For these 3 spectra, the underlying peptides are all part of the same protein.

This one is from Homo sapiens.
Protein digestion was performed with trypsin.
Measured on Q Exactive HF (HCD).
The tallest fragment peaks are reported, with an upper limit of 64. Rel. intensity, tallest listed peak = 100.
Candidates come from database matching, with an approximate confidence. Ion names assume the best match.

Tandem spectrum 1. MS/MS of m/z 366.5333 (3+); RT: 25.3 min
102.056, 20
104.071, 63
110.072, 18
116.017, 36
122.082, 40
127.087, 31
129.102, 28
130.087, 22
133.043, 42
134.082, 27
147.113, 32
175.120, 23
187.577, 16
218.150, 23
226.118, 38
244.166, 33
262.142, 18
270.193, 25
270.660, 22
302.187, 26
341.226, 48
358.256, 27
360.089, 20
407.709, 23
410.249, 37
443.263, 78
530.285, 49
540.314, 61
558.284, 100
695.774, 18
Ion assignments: y1 +K (147.113), y2 +A (218.150), y4 +PQ (443.263), y5 +P (540.314), y5^2+ (270.660), b2 +RI (270.193), b3 +A (341.226), b5 +C[+57.0215]G (558.284), y1-H2O (129.102), y1-NH3 (130.087), b2-NH3^2+ (127.087), a5 (530.285), int. PQ (226.118), Imm-C(cam) (133.043)
Putative peptide: RIAC[+57.0215]GPPQAK (prob. 0.99)

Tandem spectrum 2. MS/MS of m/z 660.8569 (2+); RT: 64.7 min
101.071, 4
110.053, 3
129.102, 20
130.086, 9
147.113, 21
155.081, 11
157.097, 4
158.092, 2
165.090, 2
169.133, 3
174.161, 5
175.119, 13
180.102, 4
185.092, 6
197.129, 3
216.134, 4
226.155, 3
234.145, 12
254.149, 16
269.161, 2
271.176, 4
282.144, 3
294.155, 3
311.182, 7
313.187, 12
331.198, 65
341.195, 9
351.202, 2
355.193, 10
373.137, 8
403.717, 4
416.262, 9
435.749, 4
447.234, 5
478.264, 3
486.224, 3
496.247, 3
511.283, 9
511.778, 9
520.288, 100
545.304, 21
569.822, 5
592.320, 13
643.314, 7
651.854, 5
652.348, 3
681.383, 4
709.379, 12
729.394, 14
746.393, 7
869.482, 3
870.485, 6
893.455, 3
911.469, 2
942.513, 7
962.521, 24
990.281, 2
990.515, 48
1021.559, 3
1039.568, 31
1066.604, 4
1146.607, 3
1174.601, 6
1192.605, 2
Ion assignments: y1 +K (147.113), y2 +S (234.145), y3 +P (331.198), y4 +F (478.264), y7 +PGP (729.394), y9 +GR (942.513), y10 +P (1039.568), y10^2+ (520.288), y11^2+ +V (569.822), b3 +[-17.0265]-QAV (282.144), b6 +PGR (592.320), b8 +PG (746.393), b10 +PF (990.515), b12 +PS (1174.601), y1-H2O (129.102), y1-NH3 (130.086), y2-H2O (216.134), y3-H2O (313.187), y10-H2O (1021.559), y10-H2O^2+ (511.283), y10-NH3^2+ (511.778), a2 (155.081), a3 (254.149), a10 (962.521), a12 (1146.607), precursor-H2O^2+ (651.854), precursor-NH3^2+ (652.348), int. PS-CO (157.097), int. VP-CO (169.133), int. PS (185.092), int. VP (197.129), int. PGR (311.182), Imm-Q (101.071)
Putative peptide: [-17.0265]-QAVPGRPGPFPSK (prob. 0.99)

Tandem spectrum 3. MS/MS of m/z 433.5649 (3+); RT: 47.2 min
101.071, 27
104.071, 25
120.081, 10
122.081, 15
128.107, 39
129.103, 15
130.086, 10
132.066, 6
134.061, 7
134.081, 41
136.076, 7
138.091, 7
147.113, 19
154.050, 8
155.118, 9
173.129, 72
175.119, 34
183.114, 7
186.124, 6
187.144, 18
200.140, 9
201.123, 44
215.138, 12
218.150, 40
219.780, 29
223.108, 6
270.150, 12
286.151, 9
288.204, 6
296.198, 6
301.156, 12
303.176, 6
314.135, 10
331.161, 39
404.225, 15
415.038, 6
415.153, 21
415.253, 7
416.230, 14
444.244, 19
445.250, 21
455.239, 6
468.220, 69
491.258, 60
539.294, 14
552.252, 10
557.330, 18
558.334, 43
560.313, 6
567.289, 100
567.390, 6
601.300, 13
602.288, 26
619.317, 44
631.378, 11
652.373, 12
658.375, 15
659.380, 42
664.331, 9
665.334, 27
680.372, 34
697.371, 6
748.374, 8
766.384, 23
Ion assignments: y1 +R (175.119), y2 +Q (303.176), y3 +T (404.225), y4 +S (491.258), y5 +Q (619.317), b4 (468.220), b5 +V (567.289), b6 +L (680.372), y2-NH3 (286.151), y5-H2O (601.300), y5-NH3 (602.288), y5-H2O^2+ (301.156), a5 (539.294), a6 (652.373), Imm-Q (101.071)
Putative peptide: [-17.0265]-QRAEVLQSTQR (prob. 0.99)

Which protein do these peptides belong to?
Protein PRRC2C (PRRC2C, Q9Y520).